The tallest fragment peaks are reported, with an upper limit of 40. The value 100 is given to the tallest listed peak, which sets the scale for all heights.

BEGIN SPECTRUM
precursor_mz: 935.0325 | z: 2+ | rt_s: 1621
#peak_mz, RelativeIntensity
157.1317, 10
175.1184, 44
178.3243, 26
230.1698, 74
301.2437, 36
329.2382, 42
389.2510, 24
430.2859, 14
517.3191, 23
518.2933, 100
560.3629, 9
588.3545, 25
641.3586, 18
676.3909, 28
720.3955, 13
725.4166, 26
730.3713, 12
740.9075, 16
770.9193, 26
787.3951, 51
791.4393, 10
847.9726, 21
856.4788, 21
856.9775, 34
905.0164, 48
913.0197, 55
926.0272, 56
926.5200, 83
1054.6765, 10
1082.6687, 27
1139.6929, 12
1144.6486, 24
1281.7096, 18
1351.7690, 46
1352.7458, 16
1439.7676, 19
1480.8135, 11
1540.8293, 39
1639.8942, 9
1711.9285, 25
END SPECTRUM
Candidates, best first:
#1 [+229.1629]-VTSAHK[+229.1629]GPDETLR [99%]
Chemical formula: C75[13C]8H139N21[15N]2O25; Theoretical neutral mass: 1868.0522 Da; Precursor mass error: -0.9 ppm; Matched intensity: 81%; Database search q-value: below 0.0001; From protein: Bifunctional phosphoribosylaminoimidazole carboxylase/phosphoribosylaminoimidazole succinocarboxamide synthetase (PAICS, P22234); Organism: Homo sapiens; Order not shown by the fragments: P8-D9
Explained peaks: 175.1184 (y(1)); 230.1698 (whole tag); 301.2437 (a(1)); 329.2382 (b(1)); 389.2510 (y(3)); 430.2859 (b(2)); 517.3191 (b(3)); 518.2933 (y(4)); 560.3629 (a(4)); 588.3545 (b(4)); 641.3586 (y(9)++); 676.3909 (b(9)++); 720.3955 (y(11)++); 725.4166 (b(5)); 730.3713 (y(6)); 740.9075 (b(10)++); 770.9193 (y(12)++); 787.3951 (y(7)); 791.4393 (b(11)++); 847.9726 (b(12)++); 926.0272 (prec-H2O++); 926.5200 (prec-NH3++); 1054.6765 (a(6)); 1082.6687 (b(6)); 1139.6929 (b(7)); 1144.6486 (y(8)); 1281.7096 (y(9)); 1351.7690 (b(9)); 1352.7458 (y(10)); 1439.7676 (y(11)); 1480.8135 (b(10)); 1540.8293 (y(12))

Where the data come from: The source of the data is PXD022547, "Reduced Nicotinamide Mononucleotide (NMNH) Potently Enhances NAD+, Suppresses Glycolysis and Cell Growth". The sample material stems from Homo sapiens. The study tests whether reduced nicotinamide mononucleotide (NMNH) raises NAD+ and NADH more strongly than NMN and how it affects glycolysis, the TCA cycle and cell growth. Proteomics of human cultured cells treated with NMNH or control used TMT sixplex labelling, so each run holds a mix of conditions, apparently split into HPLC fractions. The proteins were cleaved with trypsin. Instrument: Orbitrap Fusion Lumos (fragmentation by HCD).